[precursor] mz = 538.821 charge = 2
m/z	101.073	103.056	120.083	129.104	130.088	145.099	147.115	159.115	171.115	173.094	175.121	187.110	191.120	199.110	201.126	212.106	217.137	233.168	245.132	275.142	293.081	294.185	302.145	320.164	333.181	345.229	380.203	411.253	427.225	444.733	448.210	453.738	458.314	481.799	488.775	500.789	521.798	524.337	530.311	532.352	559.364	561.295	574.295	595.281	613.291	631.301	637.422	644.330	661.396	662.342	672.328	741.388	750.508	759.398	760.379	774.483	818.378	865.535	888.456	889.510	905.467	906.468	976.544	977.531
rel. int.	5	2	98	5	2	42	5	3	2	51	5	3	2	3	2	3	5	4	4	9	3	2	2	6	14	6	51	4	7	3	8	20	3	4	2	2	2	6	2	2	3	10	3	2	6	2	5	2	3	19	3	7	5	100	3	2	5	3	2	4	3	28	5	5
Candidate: NPDLLIHVR 90%
Monoisotopic mass: 1075.6138 Da; Matched intensity: 6%; Bond coverage: 7 of 8; Protein: Deoxyadenosine kinase / Deoxyguanosine kinase (C122C_1505, A0A9Q3SWU2); Taxon: Leuconostoc gasicomitatum
Annotated peaks:
y4+ 524.337
y5+ 637.422
y1+ 175.121
y6+ 750.508
y3+ 411.253
y8++ 481.799
b2+ 212.106
y7+ 865.535
prec-NH3++ 530.311

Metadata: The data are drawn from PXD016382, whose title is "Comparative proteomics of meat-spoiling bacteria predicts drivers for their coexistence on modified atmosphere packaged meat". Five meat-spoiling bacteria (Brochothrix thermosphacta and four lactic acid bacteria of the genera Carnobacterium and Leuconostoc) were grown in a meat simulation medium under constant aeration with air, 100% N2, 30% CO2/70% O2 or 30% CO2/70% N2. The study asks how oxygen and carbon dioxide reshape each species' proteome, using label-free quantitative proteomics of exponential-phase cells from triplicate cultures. Recorded for this sample: material: bacterial cells; medium: meat simulation medium; time: exponential growth phase. The enzyme used for digestion was trypsin. MS2 spectra: HCD, acquired on Q Exactive HF-X.